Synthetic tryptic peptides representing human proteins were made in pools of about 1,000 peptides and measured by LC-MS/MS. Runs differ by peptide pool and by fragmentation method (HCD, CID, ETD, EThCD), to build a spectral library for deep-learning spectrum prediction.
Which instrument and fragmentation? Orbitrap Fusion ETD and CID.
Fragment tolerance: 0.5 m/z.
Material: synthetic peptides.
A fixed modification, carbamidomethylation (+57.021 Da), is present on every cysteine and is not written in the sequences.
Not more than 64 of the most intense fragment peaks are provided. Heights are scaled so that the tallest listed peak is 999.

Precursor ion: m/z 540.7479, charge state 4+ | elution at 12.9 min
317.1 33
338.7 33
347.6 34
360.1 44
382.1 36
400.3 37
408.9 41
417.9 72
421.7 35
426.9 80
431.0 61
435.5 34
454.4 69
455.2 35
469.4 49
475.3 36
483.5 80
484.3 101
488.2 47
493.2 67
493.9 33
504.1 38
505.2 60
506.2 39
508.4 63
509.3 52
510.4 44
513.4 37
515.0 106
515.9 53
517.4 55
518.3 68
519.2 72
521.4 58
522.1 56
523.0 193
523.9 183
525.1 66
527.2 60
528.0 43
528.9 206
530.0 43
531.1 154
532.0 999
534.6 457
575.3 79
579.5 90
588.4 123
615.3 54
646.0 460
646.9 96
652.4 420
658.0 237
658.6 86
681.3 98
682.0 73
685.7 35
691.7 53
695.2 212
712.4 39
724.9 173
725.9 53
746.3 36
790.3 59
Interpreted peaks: y5 (517.4), y8 (790.3), y11^2 (588.4), y12^2 (646.0), y13^2 (681.3), y14^2 (724.9), y18^3 (658.0), b6 (712.4), y10-H2O^2 (515.0), y11-H2O^2 (579.5), b6-NH3 (695.2)
Possible identities: {"STQHEESADEQKGSEAEGLK": "99%"}
Modified residues: none | Molecular formula: C86H138N26O39 | Calculated monoisotopic mass: 2158.9614 Da | Share of listed intensity explained: 25% | Backbone bonds with an ion: 7 of 19 | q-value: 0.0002 | Measured neutral mass: 2158.962 Da | Termini: one end was not made by the enzyme